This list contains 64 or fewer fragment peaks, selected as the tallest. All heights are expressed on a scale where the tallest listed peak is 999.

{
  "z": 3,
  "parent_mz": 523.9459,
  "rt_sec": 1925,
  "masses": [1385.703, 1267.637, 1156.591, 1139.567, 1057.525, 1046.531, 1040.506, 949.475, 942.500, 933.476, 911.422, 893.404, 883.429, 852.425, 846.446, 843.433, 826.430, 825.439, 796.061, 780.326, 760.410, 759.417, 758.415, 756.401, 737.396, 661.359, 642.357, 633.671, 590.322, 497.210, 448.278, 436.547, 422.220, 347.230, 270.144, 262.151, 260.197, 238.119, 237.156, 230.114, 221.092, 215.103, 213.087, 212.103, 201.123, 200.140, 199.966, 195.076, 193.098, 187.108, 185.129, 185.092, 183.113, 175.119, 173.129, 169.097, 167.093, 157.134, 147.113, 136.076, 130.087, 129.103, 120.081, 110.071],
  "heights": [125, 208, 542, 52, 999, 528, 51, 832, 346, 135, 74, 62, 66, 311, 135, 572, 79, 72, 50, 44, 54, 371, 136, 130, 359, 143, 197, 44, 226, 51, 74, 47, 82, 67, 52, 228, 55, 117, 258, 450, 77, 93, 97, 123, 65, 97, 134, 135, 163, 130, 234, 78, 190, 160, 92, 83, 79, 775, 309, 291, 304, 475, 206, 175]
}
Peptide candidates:
1. ALTQVDVSNH[Carbamidomethyl]TSLK | 0.90
Modified residues: carbamidomethylation on H10
Chemical formula: C66H112N20O24
Monoisotopic mass: 1568.8158 Da
Mass error: +0.0 ppm
Bond coverage: 11 of 13
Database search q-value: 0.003
Observed mass: 1568.816 Da
Peak labels: 110.071 -> immonium H, 129.103 -> y1-H2O+, 130.087 -> y1-NH3+, 147.113 -> y1+, 157.134 -> a2+, 169.097 -> int VS-H2O, 173.129 -> int SL-CO, 183.113 -> int SL-H2O, 185.129 -> b2+, 187.108 -> int VS, 201.123 -> int SL, 212.103 -> int TQ-H2O, 215.103 -> int VD, 230.114 -> int TQ, 260.197 -> y2+, 347.230 -> y3+, 422.220 -> y7++, 448.278 -> y4+, 497.210 -> int SNH[Carbamidomethyl]T, 642.357 -> y5+, 756.401 -> y6+, 843.433 -> y7+, 942.500 -> y8+, 1040.506 -> y9-NH3+, 1057.525 -> y9+, 1139.567 -> y10-NH3+, 1156.591 -> y10+, 1267.637 -> y11-NH3+, 1385.703 -> y12+

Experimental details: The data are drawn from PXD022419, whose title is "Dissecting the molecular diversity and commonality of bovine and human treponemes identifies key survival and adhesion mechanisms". Sample conditions: organism: Treponema phagedenis; material: cell pellet. The digestion used trypsin. The spectra were recorded on Q Exactive.